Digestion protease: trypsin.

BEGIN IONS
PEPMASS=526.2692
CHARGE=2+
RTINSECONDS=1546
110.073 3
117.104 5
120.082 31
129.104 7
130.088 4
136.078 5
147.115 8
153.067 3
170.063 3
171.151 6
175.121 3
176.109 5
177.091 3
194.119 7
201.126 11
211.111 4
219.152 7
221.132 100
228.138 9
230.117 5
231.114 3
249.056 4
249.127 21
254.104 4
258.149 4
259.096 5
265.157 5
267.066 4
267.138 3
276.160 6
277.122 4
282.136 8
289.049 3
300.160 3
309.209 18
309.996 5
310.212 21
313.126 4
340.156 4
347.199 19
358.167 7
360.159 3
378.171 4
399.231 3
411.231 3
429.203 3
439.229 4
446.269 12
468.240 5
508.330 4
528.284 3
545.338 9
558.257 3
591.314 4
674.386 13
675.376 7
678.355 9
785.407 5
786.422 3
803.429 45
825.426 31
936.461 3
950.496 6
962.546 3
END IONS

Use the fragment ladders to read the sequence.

Charge 2+ and m/z 526.2692 put the neutral mass of the precursor at 1050.524 Da.

y ions in order from the C-terminus, measured from water plus a proton (19.018):
y1 147.115: +128.097 = K
y2 276.160: +129.045 = E
y3 347.199: +71.039 = A
y4 446.269: +99.070 = V
y5 545.338: +99.069 = V
y6 674.386: +129.048 = E
y7 803.429: +129.043 = E
y8 950.496: +147.067 = F
Last y ion to whole peptide (MH+): 101.04 = T

Take a proton (1.007) as the start and read the b series from the N-terminus:
b2 249.127: +248.120 = possibly F + T (order not shown)
b3 378.171: +129.044 = E

TFEEVVAEK matches; calculated mass 1050.523 Da.

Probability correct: 99%
Assignments: 120.082 immonium F, 129.104 y1-H2O, 130.088 y1-NH3, 147.115 y1, 221.132 a2, 231.114 b2-H2O, 249.127 b2, 258.149 y2-H2O, 259.096 internal EE, 276.160 y2, 277.122 internal FE, 300.160 internal VAE, 340.156 internal EEV-H2O, 347.199 y3, 358.167 internal EEV, 360.159 b3-H2O, 378.171 b3, 399.231 internal EVVA, 446.269 y4, 545.338 y5, 674.386 y6, 803.429 y7, 950.496 y8